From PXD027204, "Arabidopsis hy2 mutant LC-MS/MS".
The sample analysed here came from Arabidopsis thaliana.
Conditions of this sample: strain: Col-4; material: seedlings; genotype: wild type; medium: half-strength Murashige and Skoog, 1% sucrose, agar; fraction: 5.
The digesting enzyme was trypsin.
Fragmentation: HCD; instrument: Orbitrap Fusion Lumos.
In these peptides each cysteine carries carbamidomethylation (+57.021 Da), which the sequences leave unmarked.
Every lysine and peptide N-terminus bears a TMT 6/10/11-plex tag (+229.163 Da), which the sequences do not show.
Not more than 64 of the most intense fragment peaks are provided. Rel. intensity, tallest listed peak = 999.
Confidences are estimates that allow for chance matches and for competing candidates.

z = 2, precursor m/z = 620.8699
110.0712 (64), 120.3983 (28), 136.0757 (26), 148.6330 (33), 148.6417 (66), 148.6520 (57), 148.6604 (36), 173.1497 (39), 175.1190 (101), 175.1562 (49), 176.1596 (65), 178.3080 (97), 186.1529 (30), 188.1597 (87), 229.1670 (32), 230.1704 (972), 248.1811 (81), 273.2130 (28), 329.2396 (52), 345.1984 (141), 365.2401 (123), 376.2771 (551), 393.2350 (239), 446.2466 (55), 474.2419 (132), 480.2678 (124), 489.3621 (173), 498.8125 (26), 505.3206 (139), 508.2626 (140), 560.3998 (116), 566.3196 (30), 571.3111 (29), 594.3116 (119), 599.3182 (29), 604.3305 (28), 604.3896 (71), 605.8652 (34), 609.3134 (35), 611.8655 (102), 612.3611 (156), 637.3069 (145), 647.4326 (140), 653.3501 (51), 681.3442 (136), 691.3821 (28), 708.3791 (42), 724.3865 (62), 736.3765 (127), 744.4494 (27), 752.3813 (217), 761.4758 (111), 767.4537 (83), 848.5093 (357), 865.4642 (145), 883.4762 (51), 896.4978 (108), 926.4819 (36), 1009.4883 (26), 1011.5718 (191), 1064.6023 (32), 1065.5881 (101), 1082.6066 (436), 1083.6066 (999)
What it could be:
1. YSNSALK (confidence 99%)
Monoisotopic mass: 1239.7229 Da; Intensity explained: 49%; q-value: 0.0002; Neutral mass: 1239.725 Da; Order not shown by the fragments: none
Peak identities: y1 (376.2771), y2 (489.3621), y3 (560.3998), y4 (647.4326), y5 (761.4758), y6 (848.5093), b1 (393.2350), b2 (480.2678), b3 (594.3116), b4 (681.3442), b5 (752.3813), b6 (865.4642), y5-NH3 (744.4494), a1 (365.2401), a3 (566.3196), a4 (653.3501), a5 (724.3865), parent-H2O++ (611.8655), parent-NH3++ (612.3611), imm Y (136.0757), whole tag (230.1704)